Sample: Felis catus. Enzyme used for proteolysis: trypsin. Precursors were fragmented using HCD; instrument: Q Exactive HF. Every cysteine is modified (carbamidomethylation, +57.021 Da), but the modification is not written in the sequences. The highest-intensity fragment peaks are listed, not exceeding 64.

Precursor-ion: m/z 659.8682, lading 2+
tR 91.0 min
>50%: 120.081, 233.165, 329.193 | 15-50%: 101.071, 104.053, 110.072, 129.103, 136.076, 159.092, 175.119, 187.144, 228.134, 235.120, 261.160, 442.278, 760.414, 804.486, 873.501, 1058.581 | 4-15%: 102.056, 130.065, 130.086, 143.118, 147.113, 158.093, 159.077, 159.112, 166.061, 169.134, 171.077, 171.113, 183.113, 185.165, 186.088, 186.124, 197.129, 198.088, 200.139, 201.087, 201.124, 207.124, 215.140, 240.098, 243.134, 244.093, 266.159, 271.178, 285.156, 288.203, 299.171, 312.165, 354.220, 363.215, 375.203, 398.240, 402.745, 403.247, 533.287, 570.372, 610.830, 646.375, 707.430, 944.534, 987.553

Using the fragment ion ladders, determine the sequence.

Neutral precursor mass: 1317.722 Da, from m/z 659.8682 at charge 2+.

y ladder as read from the C-terminus, with water plus a proton (19.018) as the base:
y1 175.119: +156.101 = R
y2 288.203: +113.084 = L/I
y4 533.287: +245.084 = a gap (could be M + N, in either order)
y5 646.375: +113.088 = L/I
y6 760.414: +114.039 = N
y7 873.501: +113.087 = L/I
y8 944.534: +71.033 = A
y9 1058.581: +114.047 = N
Gap from the last y ion to MH+: 260.15 = a gap (could be F + L/I, in either order)

b series, read from the N-terminus, beginning at a proton (1.007):
b2 261.160: +260.153 = a gap (could be F + L/I, in either order)
b3 375.203: +114.043 = N

The steps fix <gap 260.153>NALNL<gap 245.084>LR, where a mass stands for residues that they leave open. L stands for leucine or isoleucine, which have the same mass.

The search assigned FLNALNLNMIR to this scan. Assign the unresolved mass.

FL accounts for the 260.153 gap (calc. 260.152).
NM accounts for the 245.084 gap (calc. 245.083).
The whole peptide comes to 1317.723 Da, against 1317.722 measured.

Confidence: secure
Peak annotations:
ion	m/z
immonium F	120.081
a2	233.165
y1	175.119
y9	1058.581
y6	760.414
y7	873.501
immonium M	104.053
b2	261.160
y1-NH3	158.093
y8	944.534
b3	375.203
int LNA	299.171
y4	533.287
y5	646.375
y2	288.203
y2-NH3	271.178